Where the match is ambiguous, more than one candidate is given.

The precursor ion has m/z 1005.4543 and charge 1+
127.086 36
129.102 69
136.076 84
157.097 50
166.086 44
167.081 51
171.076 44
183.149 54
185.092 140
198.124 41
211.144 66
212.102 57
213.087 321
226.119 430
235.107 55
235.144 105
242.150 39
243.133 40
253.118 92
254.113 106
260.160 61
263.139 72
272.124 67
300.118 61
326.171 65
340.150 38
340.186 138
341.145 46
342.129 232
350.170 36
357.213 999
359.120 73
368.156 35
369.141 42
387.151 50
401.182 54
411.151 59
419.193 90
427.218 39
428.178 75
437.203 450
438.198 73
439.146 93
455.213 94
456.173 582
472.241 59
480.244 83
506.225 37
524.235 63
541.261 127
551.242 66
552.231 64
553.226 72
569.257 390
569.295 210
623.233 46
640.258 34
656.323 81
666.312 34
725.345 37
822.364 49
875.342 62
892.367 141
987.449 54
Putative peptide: IPDENPSSF (secure, 99%)
Modified residues: none
Molecular formula: C44H64N10O17
Calculated monoisotopic mass: 1004.4451 Da
Bond coverage: 8 of 8
Neutral mass: 1004.447 Da
What each peak is: [(166.086, "y(1)"), (183.149, "a(2)"), (211.144, "b(2)"), (235.107, "y(2)-H2O"), (253.118, "y(2)"), (254.113, "internal PSS-H2O"), (272.124, "internal PSS"), (326.171, "b(3)"), (340.150, "y(3)"), (341.145, "internal ENP"), (342.129, "internal PDE"), (359.120, "internal DEN"), (419.193, "y(4)-H2O"), (427.218, "a(4)"), (428.178, "internal ENPS"), (437.203, "y(4)"), (455.213, "b(4)"), (456.173, "internal PDEN"), (541.261, "a(5)"), (551.242, "y(5)"), (552.231, "b(5)-NH3"), (553.226, "internal PDENP"), (569.257, "b(5)"), (640.258, "internal PDENPS"), (666.312, "b(6)"), (822.364, "b(8)-H2O"), (875.342, "y(8)-NH3"), (892.367, "y(8)"), (987.449, "precursor-H2O")]
Likely co-fragmented peptide: YVSSPDPQL, 1+, precursor 1005.49. Ions: y(2) 260.160, b(2) 263.139, b(3) 350.170, y(3) 357.213, y(4) 472.241, y(5) 569.295, y(6) 656.323

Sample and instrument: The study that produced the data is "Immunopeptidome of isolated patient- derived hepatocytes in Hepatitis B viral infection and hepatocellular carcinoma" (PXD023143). Organism(s): Homo sapiens. Experimental condition: extract: HLA-I bound peptides (immunoprecipitation). Undigested sample; no protease applied. Fragment spectra were generated by HCD and measured on Orbitrap Fusion Lumos.